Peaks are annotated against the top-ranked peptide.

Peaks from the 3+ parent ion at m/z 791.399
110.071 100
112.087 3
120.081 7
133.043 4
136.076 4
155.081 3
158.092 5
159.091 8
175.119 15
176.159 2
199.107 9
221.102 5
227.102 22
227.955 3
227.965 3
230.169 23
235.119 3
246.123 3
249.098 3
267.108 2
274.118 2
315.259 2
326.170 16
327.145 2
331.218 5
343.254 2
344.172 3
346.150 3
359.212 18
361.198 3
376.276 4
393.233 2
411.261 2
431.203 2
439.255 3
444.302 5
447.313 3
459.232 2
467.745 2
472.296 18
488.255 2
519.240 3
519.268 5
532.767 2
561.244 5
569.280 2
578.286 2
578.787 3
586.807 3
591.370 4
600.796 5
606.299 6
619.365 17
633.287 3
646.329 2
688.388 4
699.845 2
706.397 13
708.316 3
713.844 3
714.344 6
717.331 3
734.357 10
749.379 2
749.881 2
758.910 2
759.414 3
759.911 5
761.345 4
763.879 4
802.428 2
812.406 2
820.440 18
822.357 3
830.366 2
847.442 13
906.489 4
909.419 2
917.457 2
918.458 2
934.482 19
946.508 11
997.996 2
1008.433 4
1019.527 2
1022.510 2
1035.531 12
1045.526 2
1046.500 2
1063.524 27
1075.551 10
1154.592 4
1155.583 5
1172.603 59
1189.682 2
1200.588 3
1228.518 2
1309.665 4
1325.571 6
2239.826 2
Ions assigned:
H immonium	110.071
R-NH3 immonium	112.087
F immonium	120.081
y1-NH3	158.092
W immonium	159.091
y1	175.119
PE-CO internal	199.107
PE internal	227.102
tag ion	230.169
HP internal	235.119
SW-CO internal	246.123
EH-H2O internal	249.098
EH internal	267.108
SW internal	274.118
PEV internal	326.170
a1	331.218
y2-NH3	344.172
b1	359.212
y2	361.198
y3-NH3	431.203
PEVI internal	439.255
a2	444.302
b2	472.296
y4	519.268
y10 2+	586.807
a3	591.370
b8 2+	600.796
y5	606.299
b3	619.365
y11-H2O 2+	646.329
b4-H2O	688.388
b4	706.397
b10 2+	713.844
y6-NH3	717.331
y6	734.357
b5-H2O	802.428
b5	820.440
y7	847.442
a6	906.489
b6-NH3	917.457
b14-H2O 2+	918.458
b6	934.482
y8	946.508
a7	1035.531
b7-NH3	1046.500
b7	1063.524
y9	1075.551
y10-H2O	1154.592
y10-NH3	1155.583
y10	1172.603
b8	1200.588
y11	1309.665
Proposed sequence: [+229.1629]-EIFSNNEHPEVIQSASWR
Confidence: 99%
Close rivals: none found
Share of listed intensity explained: 81% | Observed mass: 2371.175 Da | Order not fixed by the main ion series: A15-S16

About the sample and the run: The biological material was derived from Drosophila melanogaster. Sample details: material: embryos; time: 18-24 h after egg laying; extract: anti-HA immunoprecipitation; mixed conditions: BRWD3-HA IP and Oregon-R control IP, 3 replicates each. The digesting enzyme was trypsin. Run on Orbitrap Fusion, fragmented with HCD.